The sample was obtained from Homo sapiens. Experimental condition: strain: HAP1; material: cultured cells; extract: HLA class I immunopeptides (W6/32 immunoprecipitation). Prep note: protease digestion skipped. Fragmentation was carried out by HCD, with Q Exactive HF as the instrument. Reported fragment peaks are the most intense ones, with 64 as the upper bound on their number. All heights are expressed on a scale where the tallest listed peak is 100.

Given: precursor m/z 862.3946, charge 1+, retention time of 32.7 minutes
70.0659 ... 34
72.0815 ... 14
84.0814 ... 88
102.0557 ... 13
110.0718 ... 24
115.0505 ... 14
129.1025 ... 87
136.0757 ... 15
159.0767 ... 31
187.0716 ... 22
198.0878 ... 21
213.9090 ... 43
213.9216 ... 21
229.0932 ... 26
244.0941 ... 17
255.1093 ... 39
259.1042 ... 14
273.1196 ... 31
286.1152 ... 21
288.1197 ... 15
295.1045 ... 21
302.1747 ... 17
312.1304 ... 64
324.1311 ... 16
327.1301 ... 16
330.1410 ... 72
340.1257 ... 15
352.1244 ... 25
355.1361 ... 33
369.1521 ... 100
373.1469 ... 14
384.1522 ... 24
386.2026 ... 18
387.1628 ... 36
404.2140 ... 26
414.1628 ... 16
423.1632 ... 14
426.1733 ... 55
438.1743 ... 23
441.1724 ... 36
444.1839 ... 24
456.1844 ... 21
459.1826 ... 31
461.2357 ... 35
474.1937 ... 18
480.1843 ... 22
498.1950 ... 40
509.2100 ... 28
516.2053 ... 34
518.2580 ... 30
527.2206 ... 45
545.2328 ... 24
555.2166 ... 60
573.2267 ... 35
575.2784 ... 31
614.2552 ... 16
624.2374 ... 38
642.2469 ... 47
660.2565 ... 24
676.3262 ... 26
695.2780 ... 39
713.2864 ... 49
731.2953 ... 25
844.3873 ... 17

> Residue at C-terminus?
L/I, leucine or isoleucine.

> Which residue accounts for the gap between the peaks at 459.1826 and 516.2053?
With a residue mass of 57.0215, glycine (G) matches the gap of 57.0227.

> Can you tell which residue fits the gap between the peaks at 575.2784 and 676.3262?
Delta = 101.0478; match: threonine (T) (residue mass 101.0477).

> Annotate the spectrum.
m/z 404.2140: y(5)
m/z 461.2357: y(6)
m/z 518.2580: y(7)
m/z 575.2784: y(8)
m/z 676.3262: y(9)
m/z 187.0716: b(2)
m/z 288.1197: b(3)
m/z 459.1826: b(6)
m/z 516.2053: b(7)
m/z 573.2267: b(8)
m/z 660.2565: b(9)
m/z 731.2953: b(10)
m/z 386.2026: y(5)-H2O
m/z 384.1522: b(5)-H2O
m/z 441.1724: b(6)-H2O
m/z 498.1950: b(7)-H2O
m/z 555.2166: b(8)-H2O
m/z 642.2469: b(9)-H2O
m/z 713.2864: b(10)-H2O
m/z 159.0767: a(2)
m/z 545.2328: a(8)
m/z 844.3873: precursor-H2O
m/z 229.0932: internal-GGGG
m/z 259.1042: internal-GGGS
m/z 273.1196: internal-TGGG
m/z 102.0557: immonium E

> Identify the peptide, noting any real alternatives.
* GETGGGGGSAL (0.99)

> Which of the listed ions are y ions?
y5, y6, y7, y8 and y9.

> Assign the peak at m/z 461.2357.
m/z 461.2357 is labelled y(6), which refers to the last 6 residues (GGGSAL), charge 1+.

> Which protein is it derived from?
E3 ubiquitin-protein ligase ARIH1 (ARIH1, Q9Y4X5), residues 64 to 74.

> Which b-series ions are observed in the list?
b2, b3, b6, b7, b8, b9 and b10.